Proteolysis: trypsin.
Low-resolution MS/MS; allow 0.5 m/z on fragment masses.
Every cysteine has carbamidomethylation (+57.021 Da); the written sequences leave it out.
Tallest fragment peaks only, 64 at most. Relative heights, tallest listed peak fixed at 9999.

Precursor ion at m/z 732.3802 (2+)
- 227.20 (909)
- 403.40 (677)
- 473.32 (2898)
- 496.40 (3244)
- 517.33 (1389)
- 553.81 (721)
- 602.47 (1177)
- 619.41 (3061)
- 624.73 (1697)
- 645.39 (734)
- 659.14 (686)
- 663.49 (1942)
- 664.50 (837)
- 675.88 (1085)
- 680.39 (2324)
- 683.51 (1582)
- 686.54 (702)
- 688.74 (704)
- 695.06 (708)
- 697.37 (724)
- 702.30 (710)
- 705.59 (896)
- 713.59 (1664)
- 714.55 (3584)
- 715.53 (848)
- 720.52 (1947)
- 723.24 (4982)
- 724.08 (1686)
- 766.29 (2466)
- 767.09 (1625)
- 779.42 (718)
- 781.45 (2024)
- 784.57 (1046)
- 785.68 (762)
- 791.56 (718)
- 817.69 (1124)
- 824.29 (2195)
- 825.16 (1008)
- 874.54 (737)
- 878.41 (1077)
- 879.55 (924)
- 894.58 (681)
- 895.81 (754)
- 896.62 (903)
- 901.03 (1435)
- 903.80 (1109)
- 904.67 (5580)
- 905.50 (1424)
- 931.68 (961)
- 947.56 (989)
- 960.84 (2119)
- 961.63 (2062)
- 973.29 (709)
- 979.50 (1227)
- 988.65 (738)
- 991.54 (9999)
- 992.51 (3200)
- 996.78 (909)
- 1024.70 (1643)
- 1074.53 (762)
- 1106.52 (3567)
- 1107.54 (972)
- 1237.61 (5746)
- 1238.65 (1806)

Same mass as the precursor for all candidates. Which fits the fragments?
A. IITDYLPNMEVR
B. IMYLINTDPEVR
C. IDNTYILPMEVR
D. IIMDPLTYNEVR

D, sequence IIMDPLTYNEVR.

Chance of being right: 99%
Peaks accounted for: y3 = 403.40; y4 = 517.33; y5 = 680.39; y6 = 781.45; y7 = 894.58; y8 = 991.54; y8^2+ = 496.40; y9 = 1106.52; y9^2+ = 553.81; y10 = 1237.61; y10^2+ = 619.41; y11^2+ = 675.88; b2 = 227.20; b4 = 473.32; b6 = 683.51; b7 = 784.57; b8 = 947.56; prec-18^2+ = 723.24; y8 iso1 = 992.51; y9 iso1 = 1107.54; y10 iso1 = 1238.65